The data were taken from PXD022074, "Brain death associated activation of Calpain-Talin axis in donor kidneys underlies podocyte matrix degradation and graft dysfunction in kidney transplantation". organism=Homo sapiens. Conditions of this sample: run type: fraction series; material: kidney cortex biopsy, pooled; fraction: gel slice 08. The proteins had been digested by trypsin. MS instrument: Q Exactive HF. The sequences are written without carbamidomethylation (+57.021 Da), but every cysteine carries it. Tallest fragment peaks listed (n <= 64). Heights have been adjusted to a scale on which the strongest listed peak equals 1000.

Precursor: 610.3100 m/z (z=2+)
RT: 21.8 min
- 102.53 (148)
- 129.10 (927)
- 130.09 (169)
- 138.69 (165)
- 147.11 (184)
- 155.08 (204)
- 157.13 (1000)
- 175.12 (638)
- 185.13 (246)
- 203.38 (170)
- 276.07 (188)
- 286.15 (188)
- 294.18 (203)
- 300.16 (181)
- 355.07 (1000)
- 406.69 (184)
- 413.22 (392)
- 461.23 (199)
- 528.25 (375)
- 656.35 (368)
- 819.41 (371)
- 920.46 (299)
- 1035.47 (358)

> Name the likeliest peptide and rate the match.
ALDTYKDTHR (confidence 99%)

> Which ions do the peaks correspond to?
ion	m/z
a2	157.13
y1	175.12
b2	185.13
b3	300.16
y3	413.22
y4	528.25
y5	656.35
y6	819.41
y7	920.46
y8	1035.47

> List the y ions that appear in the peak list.
y1, y3, y4, y5, y6, y7 and y8.

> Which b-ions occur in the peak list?
b2 and b3.

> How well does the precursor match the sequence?
Calculated m/z: 610.3069; error: +5.0 ppm.

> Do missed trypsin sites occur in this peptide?
The missed-cleavage count is 1, with no cut after K6.